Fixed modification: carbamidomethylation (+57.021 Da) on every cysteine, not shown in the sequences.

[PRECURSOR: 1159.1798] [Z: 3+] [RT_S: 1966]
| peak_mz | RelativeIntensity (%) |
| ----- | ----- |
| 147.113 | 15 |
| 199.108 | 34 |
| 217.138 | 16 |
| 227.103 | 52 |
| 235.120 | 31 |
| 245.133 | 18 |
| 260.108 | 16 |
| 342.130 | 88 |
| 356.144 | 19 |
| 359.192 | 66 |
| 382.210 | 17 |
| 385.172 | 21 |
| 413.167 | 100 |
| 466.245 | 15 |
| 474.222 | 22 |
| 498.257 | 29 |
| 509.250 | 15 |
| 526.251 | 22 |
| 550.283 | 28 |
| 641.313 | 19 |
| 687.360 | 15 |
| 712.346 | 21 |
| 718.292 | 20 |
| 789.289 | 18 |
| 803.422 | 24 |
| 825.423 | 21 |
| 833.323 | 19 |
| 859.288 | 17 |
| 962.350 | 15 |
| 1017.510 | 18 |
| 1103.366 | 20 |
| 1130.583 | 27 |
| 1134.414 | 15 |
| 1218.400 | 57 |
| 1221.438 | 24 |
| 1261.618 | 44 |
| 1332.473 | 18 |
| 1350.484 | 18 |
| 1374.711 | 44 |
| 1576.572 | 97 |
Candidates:
  MLPHAPGVQMQAIPEDAIPEESGDEDEDDPDK: 99%
Calculated mass: 3474.5079 Da; Error: +2.8 ppm; Backbone bonds with an ion: 16 of 31; Organism: Homo sapiens; Precursor neutral mass: 3474.518 Da; Order not shown by the fragments: M1-L2, P3-A5, P6-V8, M10-A12, P14-I18, P19-E20, G23-D24, E27-D28, P30-D31
Fragment assignments: 147.113 -> y1; 199.108 -> PE-CO internal; 217.138 -> a2; 227.103 -> PE internal; 235.120 -> PH internal; 245.133 -> b2; 260.108 -> QM internal; 342.130 -> PED internal; 356.144 -> PEE internal; 359.192 -> y3; 382.210 -> PGVQ internal; 413.167 -> PEDA internal; 466.245 -> b9^2+; 474.222 -> y4; 526.251 -> PEDAI internal; 550.283 -> b5; 718.292 -> y6; 803.422 -> b8; 833.323 -> y7; 962.350 -> y8; 1134.414 -> y10; 1221.438 -> y11; 1261.618 -> b12; 1332.473 -> y12-H2O; 1350.484 -> y12; 1374.711 -> b13; 1576.572 -> y14

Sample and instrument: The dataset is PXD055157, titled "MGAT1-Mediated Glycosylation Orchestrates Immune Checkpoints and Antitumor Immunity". The biological material was derived from Homo sapiens. Recorded for this sample: strain: MDA-MB-468; material: cell lysate; extract: anti-Flag immunopurification, on-bead digest. Proteins were subjected to digestion with trypsin. Instrument: Q Exactive Plus; fragmentation: HCD.